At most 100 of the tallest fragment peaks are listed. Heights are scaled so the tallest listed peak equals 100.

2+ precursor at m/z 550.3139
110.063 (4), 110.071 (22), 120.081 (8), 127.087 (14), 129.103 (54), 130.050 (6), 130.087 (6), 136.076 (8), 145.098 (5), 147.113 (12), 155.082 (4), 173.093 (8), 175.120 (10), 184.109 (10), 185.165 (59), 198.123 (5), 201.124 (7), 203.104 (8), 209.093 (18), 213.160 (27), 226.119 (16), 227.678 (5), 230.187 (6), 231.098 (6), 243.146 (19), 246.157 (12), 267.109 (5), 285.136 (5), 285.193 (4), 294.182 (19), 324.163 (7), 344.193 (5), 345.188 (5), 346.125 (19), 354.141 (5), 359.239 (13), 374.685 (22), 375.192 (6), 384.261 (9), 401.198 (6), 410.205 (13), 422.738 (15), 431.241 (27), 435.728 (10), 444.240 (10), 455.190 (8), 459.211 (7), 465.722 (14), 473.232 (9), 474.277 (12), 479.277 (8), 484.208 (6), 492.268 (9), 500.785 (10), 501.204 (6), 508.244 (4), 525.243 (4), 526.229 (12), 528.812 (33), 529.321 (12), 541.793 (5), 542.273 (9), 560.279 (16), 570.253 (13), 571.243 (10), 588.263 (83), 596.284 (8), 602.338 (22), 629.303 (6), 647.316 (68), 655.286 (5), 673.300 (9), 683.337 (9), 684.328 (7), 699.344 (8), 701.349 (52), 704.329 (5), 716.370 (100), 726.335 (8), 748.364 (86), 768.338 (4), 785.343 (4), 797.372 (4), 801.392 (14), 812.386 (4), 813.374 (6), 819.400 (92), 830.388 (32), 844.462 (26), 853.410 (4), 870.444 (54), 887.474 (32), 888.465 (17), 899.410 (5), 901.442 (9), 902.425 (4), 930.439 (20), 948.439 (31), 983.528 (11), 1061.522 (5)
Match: VLK(carb)NQDLAR
Posterior probability: 90%
Modified residues: carbamylation on K3 | Molecular formula: C46H82N16O15 | Calculated monoisotopic mass: 1098.6146 Da | Precursor mass error: -1.2 ppm | Share of listed intensity explained: 23% | Cleavages seen: 6 of 8 | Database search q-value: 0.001 | From protein: Eosinophil peroxidase (EPX, P11678) | Protein positions: 592-600 | Neutral mass: 1098.613 Da | Order not shown by the fragments: N4-D6
Ion assignments: y1+ 175.120 | a2+ 185.165 | b2+ 213.160 | y2+ 246.157 | y3+ 359.239 | b3+ 384.261 | y7-NH3++ 435.728 | y7++ 444.240 | y8-NH3++ 492.268 | y8++ 500.785 | y6-NH3+ 699.344 | y6+ 716.370 | y7-NH3+ 870.444 | y7+ 887.474 | y8-NH3+ 983.528

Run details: In terms of species, the sample is from Homo sapiens. Sample conditions: material: colon biopsy tissue; clinical group: severe ulcerative colitis; treatment: none (no infliximab history). Digestion of the proteins employed trypsin. Fragmentation: HCD; instrument: Orbitrap Exploris 480.